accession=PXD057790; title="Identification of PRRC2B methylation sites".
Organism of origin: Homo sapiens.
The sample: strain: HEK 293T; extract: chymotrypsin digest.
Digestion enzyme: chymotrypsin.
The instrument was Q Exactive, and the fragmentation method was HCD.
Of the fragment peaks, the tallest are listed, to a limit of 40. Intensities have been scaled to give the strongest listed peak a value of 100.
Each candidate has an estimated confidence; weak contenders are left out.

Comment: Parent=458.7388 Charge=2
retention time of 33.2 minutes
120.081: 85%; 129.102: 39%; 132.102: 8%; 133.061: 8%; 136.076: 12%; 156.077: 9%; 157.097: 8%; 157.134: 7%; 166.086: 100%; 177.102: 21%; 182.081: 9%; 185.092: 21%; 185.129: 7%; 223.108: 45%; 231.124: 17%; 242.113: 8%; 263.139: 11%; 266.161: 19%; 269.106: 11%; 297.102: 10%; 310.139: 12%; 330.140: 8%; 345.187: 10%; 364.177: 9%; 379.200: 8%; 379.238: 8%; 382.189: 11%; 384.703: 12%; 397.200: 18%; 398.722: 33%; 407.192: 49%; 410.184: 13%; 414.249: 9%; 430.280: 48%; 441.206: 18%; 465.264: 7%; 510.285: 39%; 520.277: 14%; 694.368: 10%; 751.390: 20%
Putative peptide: KHMLPSGF 99%
Modified residues: none
Elemental formula: C42H65N11O10S
Calculated monoisotopic mass: 915.4637 Da
Share of listed intensity explained: 58%
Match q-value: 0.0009
Source protein: Large ribosomal subunit protein eL32 (RPL32, P62910)
Protein's organism: Homo sapiens
Neutral mass: 915.463 Da
Residues the ladder does not order: K1-H2
What each peak is:
120.081  immonium F
157.097  int PS-CO
166.086  y1
185.092  int PS
223.108  y2
242.113  int PSG
266.161  b2
269.106  int HM
310.139  y3
382.189  int HML
397.200  b3
407.192  y4
510.285  b4
520.277  y5
694.368  b6
751.390  b7